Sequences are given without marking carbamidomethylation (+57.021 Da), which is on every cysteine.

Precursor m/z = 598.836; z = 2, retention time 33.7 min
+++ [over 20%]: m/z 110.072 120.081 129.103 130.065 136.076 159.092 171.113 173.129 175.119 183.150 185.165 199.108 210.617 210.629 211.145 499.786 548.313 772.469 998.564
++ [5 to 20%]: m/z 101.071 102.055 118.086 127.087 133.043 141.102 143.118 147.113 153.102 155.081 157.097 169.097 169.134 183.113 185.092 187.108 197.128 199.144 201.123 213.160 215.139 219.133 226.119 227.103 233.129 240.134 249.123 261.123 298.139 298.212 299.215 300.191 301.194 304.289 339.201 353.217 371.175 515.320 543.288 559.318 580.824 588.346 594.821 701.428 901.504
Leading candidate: TPPEAINLVSR - confident, 99%
Modified residues: none
Elemental formula: C52H89N15O17
Bonds covered: 7 of 10
Observed mass: 1195.657 Da
Peak annotations: imm E = 102.06 | a2 = 171.11 | y1 = 175.12 | b2 = 199.11 | PEA internal = 298.14 | LVS internal = 300.19 | y9²⁺ = 499.79 | y10²⁺ = 548.31 | y5 = 588.35 | y6 = 701.43 | y7 = 772.47 | y8 = 901.50 | y9 = 998.56

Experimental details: The analysed material came from Macrostomum lignano. Experimental condition: strain: DV1. The enzyme used for digestion was trypsin. Fragmentation: HCD; instrument: Q Exactive.